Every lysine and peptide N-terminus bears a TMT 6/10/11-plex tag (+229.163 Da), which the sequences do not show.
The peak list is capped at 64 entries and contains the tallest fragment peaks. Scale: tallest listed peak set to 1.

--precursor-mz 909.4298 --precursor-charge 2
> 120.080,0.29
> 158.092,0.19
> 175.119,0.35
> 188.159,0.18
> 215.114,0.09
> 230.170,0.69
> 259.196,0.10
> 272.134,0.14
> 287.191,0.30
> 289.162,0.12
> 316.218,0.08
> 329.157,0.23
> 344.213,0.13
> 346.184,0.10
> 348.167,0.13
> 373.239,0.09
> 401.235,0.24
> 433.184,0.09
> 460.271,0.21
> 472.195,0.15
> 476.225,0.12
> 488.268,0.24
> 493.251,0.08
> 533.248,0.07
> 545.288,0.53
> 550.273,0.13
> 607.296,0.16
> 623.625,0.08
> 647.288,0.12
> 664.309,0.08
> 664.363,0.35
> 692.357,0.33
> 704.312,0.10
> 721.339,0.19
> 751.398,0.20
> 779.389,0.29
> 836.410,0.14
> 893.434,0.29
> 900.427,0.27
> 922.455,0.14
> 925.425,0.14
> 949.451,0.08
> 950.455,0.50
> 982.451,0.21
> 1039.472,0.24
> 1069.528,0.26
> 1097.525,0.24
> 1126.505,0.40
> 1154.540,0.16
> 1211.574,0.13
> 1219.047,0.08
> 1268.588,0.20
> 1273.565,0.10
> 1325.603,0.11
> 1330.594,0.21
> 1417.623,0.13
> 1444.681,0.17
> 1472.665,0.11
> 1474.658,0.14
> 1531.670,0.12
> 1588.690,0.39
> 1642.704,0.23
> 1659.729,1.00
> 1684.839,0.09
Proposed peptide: GGGSGFSGGGFGGGGFGGGR
Est. probability: 99%
Chemical formula: C75[13C]4H113N24[15N]O25 | Error: +0.4 ppm | Intensity explained: 81% | Bonds covered: 18 of 19 | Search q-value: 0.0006 | Source protein: Keratin, type II cytoskeletal 2 epidermal (KRT2, P35908) | Location: 103-122 | Organism: Homo sapiens | Neutral mass: 1816.845 Da | Peptide ends: one end was not made by the enzyme | Stretches of unproven order: none
Assignments: {"imm F": 120.080, "y1-NH3": 158.092, "y1": 175.119, "y2-NH3": 215.114, "whole tag": 230.170, "a1": 259.196, "y3-NH3": 272.134, "b1": 287.191, "y3": 289.162, "a2": 316.218, "y4-NH3": 329.157, "b2": 344.213, "y4": 346.184, "a3": 373.239, "b3": 401.235, "a4": 460.271, "y5-NH3": 476.225, "b4": 488.268, "y5": 493.251, "y6-NH3": 533.248, "b5": 545.288, "y6": 550.273, "y7": 607.296, "y8-NH3": 647.288, "a6": 664.363, "b6": 692.357, "y9-NH3": 704.312, "y9": 721.339, "a7": 751.398, "b7": 779.389, "b8": 836.410, "b9": 893.434, "prec-H2O(2+)": 900.427, "a10": 922.455, "y11": 925.425, "b10": 950.455, "y12": 982.451, "y13": 1039.472, "a11": 1069.528, "b11": 1097.525, "y14": 1126.505, "b12": 1154.540, "b13": 1211.574, "b14": 1268.588, "y15": 1273.565, "b15": 1325.603, "y16": 1330.594, "y17": 1417.623, "a16": 1444.681, "b16": 1472.665, "y18": 1474.658, "y19": 1531.670}

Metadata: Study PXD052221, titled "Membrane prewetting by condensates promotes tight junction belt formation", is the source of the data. The analysed material came from Canis lupus familiaris. Recorded for this sample: strain: MDCK-II. Protease: trypsin. Spectra from Orbitrap Fusion Lumos.